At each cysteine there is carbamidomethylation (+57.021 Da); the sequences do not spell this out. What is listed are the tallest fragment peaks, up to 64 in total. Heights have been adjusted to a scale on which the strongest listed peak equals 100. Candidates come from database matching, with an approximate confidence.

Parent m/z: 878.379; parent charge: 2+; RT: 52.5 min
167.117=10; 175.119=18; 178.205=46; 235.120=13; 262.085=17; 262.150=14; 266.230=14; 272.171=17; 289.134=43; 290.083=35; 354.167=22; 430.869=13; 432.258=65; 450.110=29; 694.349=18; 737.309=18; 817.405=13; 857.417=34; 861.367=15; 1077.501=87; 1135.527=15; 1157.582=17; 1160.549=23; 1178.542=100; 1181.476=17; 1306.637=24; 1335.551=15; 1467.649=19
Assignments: 175.119 y_1, 262.150 y_2, 432.258 y_4, 694.349 y_6, 857.417 y_7, 1077.501 y_9, 1178.542 y_10, 1306.637 y_11, 290.083 b_2, 450.110 b_3, 1160.549 y_10-H2O, 262.085 a_2, 289.134 internal-CK
Candidates:
#1 CECKTGYYFDGISR	99%
Modified residues: only the fixed ones
Share of listed intensity explained: 66%
Backbone bonds with an ion: 9 of 13
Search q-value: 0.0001
From protein: Fibulin-1 (FBLN1, F6PLV7)
Protein positions: 382-395
Taxon: Macaca mulatta
Precursor neutral mass: 1754.743 Da
Order taken from the database: C1-E2, G6-Y7, F9-D10, G11-I12

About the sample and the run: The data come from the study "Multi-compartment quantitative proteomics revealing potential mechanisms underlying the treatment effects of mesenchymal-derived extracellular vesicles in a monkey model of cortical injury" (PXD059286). The specimen is from Macaca mulatta. Sample conditions: material: depleted plasma; health: cortical injury of primary motor cortex; time: 14 days after injury (before second infusion). Digestion: trypsin. Acquisition details: instrument Orbitrap Fusion Lumos, fragmentation HCD.